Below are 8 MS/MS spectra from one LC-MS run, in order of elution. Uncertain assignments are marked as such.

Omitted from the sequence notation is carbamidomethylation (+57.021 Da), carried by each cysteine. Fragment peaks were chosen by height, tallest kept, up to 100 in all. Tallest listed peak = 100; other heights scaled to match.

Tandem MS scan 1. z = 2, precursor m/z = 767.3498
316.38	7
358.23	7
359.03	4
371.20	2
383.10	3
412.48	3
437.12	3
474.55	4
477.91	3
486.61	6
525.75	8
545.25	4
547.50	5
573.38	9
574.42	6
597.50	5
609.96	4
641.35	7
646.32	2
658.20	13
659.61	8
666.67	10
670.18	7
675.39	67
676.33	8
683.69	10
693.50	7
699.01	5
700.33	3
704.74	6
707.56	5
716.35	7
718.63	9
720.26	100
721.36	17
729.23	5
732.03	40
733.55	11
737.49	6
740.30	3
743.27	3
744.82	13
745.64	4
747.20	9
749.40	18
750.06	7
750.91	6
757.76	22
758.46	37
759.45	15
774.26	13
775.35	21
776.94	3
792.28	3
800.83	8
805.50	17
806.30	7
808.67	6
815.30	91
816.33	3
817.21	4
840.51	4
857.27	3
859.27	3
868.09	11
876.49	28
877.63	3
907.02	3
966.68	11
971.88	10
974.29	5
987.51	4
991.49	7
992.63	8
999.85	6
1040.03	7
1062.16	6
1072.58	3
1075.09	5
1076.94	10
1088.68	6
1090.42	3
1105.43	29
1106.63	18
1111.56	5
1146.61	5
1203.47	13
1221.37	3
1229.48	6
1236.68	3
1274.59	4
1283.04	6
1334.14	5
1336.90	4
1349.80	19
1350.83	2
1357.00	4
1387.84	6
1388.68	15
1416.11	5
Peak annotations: [(547.50, "y5"), (641.35, "b6-NH3"), (658.20, "b6"), (675.39, "y12^2"), (729.23, "b7"), (732.03, "y13^2"), (758.46, "precursor-H2O^2"), (805.50, "y7"), (840.51, "b8-H2O"), (876.49, "y8"), (877.63, "y8 13C"), (987.51, "b9"), (991.49, "y9"), (1105.43, "y10"), (1106.63, "y10 13C"), (1274.59, "b12"), (1349.80, "y12"), (1350.83, "y12 13C")]
Putative peptide: ALN[Deamidated]ENDAEEGTEIK
Conf.: probable
Close rivals: ALNEN[Deamidated]DAEEGTEIK (outside chance)
Theoretical neutral mass: 1532.6842 Da; Precursor error: +0.5 ppm; Neutral mass: 1532.685 Da

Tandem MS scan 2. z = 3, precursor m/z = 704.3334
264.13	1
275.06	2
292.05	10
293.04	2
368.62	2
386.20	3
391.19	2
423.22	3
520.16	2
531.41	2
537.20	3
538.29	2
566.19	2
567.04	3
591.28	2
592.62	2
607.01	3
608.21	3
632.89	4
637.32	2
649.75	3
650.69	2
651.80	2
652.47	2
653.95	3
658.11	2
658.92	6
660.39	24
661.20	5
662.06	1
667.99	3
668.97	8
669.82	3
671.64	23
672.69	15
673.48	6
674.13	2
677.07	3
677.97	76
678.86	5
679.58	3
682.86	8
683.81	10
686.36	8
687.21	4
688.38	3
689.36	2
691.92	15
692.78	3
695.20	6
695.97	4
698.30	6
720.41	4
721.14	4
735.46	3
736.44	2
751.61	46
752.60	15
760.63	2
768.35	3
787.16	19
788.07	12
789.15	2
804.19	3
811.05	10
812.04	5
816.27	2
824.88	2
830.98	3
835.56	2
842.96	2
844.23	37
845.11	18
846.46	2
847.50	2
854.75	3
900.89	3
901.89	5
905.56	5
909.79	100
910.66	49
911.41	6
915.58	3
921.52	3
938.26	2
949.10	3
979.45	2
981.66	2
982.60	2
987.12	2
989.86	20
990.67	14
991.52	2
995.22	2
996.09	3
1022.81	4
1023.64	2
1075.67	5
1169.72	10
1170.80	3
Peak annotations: [(292.05, "b2"), (423.22, "b3"), (537.20, "b4"), (608.21, "b5"), (660.39, "y17^3"), (671.64, "y12^2"), (751.61, "y13^2"), (768.35, "b6"), (844.23, "y15^2"), (847.50, "y7"), (909.79, "y16^2"), (989.86, "y17^2"), (1075.67, "y9")]
Putative peptide: MCMNACPLGN[Deamidated]ISFNPVKR as its M+1 isotope
Conf.: uncertain
Close rivals: MCMNACPLGNISFNPVKR as its M+2 isotope (uncertain)
Neutral mass: 2109.978 Da (M+1 peak)

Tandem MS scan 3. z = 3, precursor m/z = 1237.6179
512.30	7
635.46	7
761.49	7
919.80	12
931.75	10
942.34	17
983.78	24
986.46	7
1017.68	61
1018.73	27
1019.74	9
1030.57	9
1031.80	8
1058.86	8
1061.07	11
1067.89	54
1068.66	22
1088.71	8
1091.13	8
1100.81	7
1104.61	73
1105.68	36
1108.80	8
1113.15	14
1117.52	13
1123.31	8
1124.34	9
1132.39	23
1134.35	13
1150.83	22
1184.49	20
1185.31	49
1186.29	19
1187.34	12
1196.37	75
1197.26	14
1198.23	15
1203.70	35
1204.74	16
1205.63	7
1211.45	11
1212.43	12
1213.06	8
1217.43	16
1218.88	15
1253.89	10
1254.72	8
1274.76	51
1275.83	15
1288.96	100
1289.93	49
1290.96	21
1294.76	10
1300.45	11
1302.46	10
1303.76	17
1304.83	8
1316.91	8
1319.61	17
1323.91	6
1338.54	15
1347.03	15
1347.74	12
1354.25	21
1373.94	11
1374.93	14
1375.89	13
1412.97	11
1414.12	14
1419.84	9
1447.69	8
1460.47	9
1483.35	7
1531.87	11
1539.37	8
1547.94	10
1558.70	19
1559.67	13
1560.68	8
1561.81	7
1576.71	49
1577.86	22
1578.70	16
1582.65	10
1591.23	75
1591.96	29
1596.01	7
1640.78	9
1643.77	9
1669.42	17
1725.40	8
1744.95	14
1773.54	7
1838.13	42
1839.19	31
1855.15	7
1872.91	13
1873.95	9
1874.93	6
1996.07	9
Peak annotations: [(512.30, "b5-H2O"), (761.49, "y15^2"), (986.46, "b9-H2O"), (1030.57, "b30^3"), (1067.89, "y21^2"), (1218.88, "b22^2"), (1294.76, "b24-H2O^2"), (1303.76, "b24^2"), (1319.61, "b12"), (1354.25, "y26^2"), (1374.93, "y14"), (1375.89, "y14 13C"), (1447.69, "b13"), (1483.35, "y28^2"), (1547.94, "y29^2"), (1558.70, "b14-H2O"), (1559.67, "b14-H2O 13C"), (1576.71, "b14"), (1577.86, "b14 13C"), (1591.23, "y30^2"), (1640.78, "y31^2"), (1669.42, "y32^2"), (1744.95, "b16"), (1872.91, "b17"), (1873.95, "b17 13C")]
Putative peptide: EMLGVSEEEAEDKEPAKPYGFVAVSPGAGLTN[Deamidated]LFK
Conf.: favoured
Close rivals: EMLGVSEEEAEDKEPAKPYGFVAVSPGAGLTNLFK as its M+1 isotope (outside chance)
Neutral mass: 3709.832 Da

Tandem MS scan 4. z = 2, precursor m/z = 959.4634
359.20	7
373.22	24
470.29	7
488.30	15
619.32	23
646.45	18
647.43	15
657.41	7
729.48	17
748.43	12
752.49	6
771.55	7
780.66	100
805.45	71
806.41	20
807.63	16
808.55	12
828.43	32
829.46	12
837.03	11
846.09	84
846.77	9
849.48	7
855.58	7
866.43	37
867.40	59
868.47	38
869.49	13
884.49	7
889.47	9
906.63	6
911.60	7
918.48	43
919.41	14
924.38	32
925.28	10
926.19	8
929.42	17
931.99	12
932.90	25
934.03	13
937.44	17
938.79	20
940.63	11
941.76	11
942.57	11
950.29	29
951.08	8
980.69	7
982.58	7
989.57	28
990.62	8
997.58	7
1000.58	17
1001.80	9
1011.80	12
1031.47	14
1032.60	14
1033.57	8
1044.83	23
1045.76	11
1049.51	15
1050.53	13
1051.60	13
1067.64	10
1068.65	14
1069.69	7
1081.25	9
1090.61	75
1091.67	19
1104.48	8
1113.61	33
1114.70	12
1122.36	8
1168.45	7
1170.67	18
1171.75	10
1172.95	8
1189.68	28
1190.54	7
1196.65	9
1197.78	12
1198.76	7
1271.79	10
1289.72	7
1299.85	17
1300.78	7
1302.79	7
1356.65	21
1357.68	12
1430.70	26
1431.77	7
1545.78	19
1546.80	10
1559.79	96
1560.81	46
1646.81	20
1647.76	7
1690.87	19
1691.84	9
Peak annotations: [(359.20, "b3"), (373.22, "y3"), (470.29, "y4-H2O"), (488.30, "y4"), (619.32, "y5"), (729.48, "b6"), (748.43, "y6"), (771.55, "y14-H2O^2"), (780.66, "y14^2"), (805.45, "y7"), (806.41, "y7 13C"), (828.43, "b7"), (829.46, "b7 13C"), (846.09, "y15^2"), (911.60, "b8-H2O"), (918.48, "y8"), (919.41, "y8 13C"), (929.42, "b8"), (982.58, "b9-H2O"), (989.57, "y9"), (990.62, "y9 13C"), (1000.58, "b9"), (1090.61, "y10"), (1091.67, "y10 13C"), (1113.61, "b10"), (1114.70, "b10 13C"), (1170.67, "b11"), (1171.75, "b11 13C"), (1189.68, "y11"), (1190.54, "y11 13C"), (1302.79, "y12"), (1430.70, "b13"), (1431.77, "b13 13C"), (1545.78, "b14"), (1546.80, "b14 13C"), (1559.79, "y14"), (1560.81, "y14 13C"), (1646.81, "b15"), (1647.76, "b15 13C"), (1690.87, "y15"), (1691.84, "y15 13C")]
Putative peptide: VQMPCLVTALGEMN[Deamidated]TPR
Conf.: secure
Close rivals: none in contention
Theoretical neutral mass: 1916.9158 Da; Precursor error: -1.9 ppm; Neutral mass: 1916.912 Da

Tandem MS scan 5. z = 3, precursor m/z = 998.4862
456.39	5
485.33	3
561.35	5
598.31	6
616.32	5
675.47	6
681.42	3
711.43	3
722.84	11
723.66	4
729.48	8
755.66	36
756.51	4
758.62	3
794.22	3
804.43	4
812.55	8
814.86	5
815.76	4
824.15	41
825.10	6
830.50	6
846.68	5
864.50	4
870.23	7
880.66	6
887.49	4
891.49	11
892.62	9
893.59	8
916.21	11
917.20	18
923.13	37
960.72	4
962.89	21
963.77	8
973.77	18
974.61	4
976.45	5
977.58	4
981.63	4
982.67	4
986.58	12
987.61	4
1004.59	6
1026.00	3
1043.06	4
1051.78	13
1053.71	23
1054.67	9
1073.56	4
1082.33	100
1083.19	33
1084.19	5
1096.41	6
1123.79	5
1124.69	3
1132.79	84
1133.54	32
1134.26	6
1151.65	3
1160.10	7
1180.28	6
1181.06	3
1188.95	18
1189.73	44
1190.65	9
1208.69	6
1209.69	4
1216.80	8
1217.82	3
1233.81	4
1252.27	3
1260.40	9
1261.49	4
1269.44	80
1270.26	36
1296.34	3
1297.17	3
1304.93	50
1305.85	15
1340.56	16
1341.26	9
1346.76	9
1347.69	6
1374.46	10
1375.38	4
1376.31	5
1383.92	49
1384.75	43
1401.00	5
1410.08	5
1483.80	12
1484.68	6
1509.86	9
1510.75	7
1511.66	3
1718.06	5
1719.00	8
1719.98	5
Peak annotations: [(456.39, "b5"), (561.35, "y5"), (598.31, "b6-H2O"), (616.32, "b6"), (675.47, "y6"), (711.43, "b7-H2O"), (729.48, "b7"), (755.66, "y14^2 or y21^3"), (804.43, "y7"), (824.15, "y15^2"), (830.50, "b8"), (880.66, "y16^2"), (887.49, "b9"), (891.49, "y8"), (916.21, "y17^2"), (923.13, "y26^3"), (973.77, "y18^2"), (1004.59, "y9"), (1051.78, "b20^2"), (1053.71, "y19^2"), (1082.33, "y20^2"), (1132.79, "y21^2"), (1133.54, "y10-H2O"), (1151.65, "y10"), (1188.95, "y22^2"), (1208.69, "y11"), (1209.69, "y11 13C"), (1216.80, "b23^2"), (1260.40, "y23-H2O^2 or y23-NH3^2"), (1269.44, "y23^2"), (1304.93, "y24^2"), (1340.56, "y25^2"), (1346.76, "b13"), (1347.69, "b13 13C"), (1374.46, "b26^2"), (1383.92, "y26^2"), (1483.80, "b14"), (1484.68, "b14 13C"), (1509.86, "y14"), (1510.75, "y14 13C")]
Putative peptide: ILSAACLTGCDAIHPGFGFLSENPAFAR as its M+1 isotope
Conf.: secure
Close rivals: none in contention
Theoretical neutral mass: 2991.4371 Da; Neutral mass: 2992.437 Da (M+1 peak)

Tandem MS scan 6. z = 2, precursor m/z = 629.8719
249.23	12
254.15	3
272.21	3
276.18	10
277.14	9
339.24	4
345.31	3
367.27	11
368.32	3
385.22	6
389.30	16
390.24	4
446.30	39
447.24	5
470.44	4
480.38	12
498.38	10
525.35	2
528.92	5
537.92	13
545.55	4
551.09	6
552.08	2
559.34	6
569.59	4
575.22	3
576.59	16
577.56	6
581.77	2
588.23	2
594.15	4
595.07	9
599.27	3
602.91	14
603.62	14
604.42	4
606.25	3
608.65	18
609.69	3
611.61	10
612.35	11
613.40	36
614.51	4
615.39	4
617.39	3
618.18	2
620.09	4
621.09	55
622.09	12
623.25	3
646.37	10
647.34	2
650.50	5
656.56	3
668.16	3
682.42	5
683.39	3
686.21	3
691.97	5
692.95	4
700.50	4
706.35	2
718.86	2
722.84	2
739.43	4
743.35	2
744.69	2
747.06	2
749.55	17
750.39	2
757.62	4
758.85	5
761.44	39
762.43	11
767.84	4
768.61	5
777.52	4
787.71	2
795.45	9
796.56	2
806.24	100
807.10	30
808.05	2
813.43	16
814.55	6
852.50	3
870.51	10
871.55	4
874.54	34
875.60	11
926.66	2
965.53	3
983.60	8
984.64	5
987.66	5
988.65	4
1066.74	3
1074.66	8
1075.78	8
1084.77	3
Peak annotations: [(254.15, "b3-H2O"), (272.21, "b3"), (276.18, "y2"), (367.27, "b4-H2O"), (368.32, "b4-H2O 13C"), (385.22, "b4"), (389.30, "y3"), (390.24, "y3 13C"), (446.30, "y4"), (447.24, "y4 13C"), (470.44, "a5"), (480.38, "b5-H2O"), (498.38, "b5"), (537.92, "y10^2"), (559.34, "y5"), (613.40, "b6"), (614.51, "b6 13C"), (621.09, "precursor-H2O^2"), (646.37, "y6"), (647.34, "y6 13C"), (682.42, "b7-H2O"), (700.50, "b7"), (761.44, "y7"), (762.43, "y7 13C"), (795.45, "b8-H2O"), (813.43, "b8"), (814.55, "b8 13C"), (852.50, "b9-H2O"), (870.51, "b9"), (871.55, "b9 13C"), (874.54, "y8"), (875.60, "y8 13C"), (965.53, "b10-H2O"), (983.60, "b10"), (984.64, "b10 13C"), (987.66, "y9"), (988.65, "y9 13C"), (1074.66, "y10")]
Putative peptide: ALSILN[Deamidated]SLGLTR
Conf.: secure
Close rivals: none in contention
Theoretical neutral mass: 1257.7293 Da; Precursor error: -0.0 ppm; Neutral mass: 1257.729 Da

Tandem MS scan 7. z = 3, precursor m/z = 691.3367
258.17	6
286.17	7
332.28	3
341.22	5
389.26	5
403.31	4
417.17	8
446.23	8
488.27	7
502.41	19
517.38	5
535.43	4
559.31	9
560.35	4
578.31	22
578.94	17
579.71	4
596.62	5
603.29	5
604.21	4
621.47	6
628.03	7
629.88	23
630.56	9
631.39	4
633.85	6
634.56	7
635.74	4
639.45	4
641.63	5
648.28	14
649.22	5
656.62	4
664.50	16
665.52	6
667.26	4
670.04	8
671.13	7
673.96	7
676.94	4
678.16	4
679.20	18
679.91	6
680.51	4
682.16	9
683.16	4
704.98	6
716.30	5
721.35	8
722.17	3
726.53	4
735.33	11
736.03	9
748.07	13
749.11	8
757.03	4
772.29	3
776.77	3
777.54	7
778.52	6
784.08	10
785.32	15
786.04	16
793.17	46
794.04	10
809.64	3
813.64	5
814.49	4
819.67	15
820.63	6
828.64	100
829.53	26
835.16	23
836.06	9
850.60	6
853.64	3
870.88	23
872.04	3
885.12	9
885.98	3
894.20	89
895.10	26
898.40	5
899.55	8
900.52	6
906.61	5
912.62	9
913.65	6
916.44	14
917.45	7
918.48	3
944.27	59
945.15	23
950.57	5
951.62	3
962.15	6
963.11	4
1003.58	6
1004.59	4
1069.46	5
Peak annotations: [(258.17, "a3"), (286.17, "b3"), (417.17, "b4"), (488.27, "b5"), (502.41, "y9^2"), (517.38, "y5"), (603.29, "b6"), (648.28, "b12^2"), (664.50, "y6"), (665.52, "y6 13C"), (670.04, "y12-H2O^2"), (679.20, "y12^2"), (716.30, "b7"), (735.33, "y13^2"), (777.54, "y7"), (784.08, "y14-H2O^2"), (793.17, "y14^2"), (828.64, "y15^2"), (885.12, "y16-H2O^2"), (894.20, "y16^2"), (906.61, "y8"), (1003.58, "y9"), (1004.59, "y9 13C"), (1069.46, "b10")]
Putative peptide: N[Deamidated]GLMADIDHTPEIFEAGIK
Conf.: probable
Close rivals: none in contention
Theoretical neutral mass: 2070.9932 Da; Precursor error: -2.4 ppm; Organism: Eubacterium limosum; Neutral mass: 2070.988 Da

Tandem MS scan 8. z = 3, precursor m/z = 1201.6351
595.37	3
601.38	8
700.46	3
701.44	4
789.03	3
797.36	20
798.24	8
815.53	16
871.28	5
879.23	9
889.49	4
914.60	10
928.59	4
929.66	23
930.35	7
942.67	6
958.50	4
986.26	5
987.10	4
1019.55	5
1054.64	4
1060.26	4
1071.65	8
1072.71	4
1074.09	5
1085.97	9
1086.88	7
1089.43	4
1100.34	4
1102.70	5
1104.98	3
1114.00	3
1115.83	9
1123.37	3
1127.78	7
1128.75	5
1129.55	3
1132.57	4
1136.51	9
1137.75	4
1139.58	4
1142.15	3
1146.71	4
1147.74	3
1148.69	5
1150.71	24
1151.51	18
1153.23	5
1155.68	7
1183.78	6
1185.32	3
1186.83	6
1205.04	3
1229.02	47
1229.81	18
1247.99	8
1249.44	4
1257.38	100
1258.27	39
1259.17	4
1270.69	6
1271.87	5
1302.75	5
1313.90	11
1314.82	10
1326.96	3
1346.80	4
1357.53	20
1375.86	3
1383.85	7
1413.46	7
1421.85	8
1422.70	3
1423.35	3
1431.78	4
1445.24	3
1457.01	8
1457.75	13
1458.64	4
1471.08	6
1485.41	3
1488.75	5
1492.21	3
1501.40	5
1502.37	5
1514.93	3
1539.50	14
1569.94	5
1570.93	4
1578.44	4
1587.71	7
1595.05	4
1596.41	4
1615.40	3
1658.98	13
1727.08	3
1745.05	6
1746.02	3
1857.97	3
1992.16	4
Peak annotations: [(601.38, "y5"), (700.46, "y6"), (797.36, "y7-H2O or y14^2"), (815.53, "y7"), (879.23, "y15^2"), (889.49, "b8"), (914.60, "b18-H2O^2"), (929.66, "y16^2"), (958.50, "b9-H2O"), (1071.65, "b10-H2O"), (1072.71, "b10-H2O 13C"), (1085.97, "y19^2"), (1146.71, "b11"), (1147.74, "b11 13C"), (1150.71, "y20^2"), (1229.02, "y22^2"), (1257.38, "y23^2"), (1302.75, "b13"), (1313.90, "y24^2"), (1357.53, "y25^2"), (1421.85, "y26^2"), (1431.78, "b14"), (1457.01, "y27^2"), (1501.40, "b28^2"), (1745.05, "b17"), (1746.02, "b17 13C"), (1857.97, "y16")]
Putative peptide: VSLILYAESLGGVESLITYPMLQTHADVPESIR as its M+1 isotope
Conf.: secure
Close rivals: none in contention
Theoretical neutral mass: 3600.8749 Da; Neutral mass: 3601.883 Da (M+1 peak)

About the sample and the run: The sample under study is from Eubacterium limosum. Conditions of this sample: strain: ATCC 8486; material: cells; medium: defined medium with 50 mM proline betaine; treatment: growth substrate proline betaine. Proteins were subjected to digestion with trypsin. The instrument was Orbitrap Fusion. Low-resolution MS/MS; allow 0.5 m/z on fragment masses.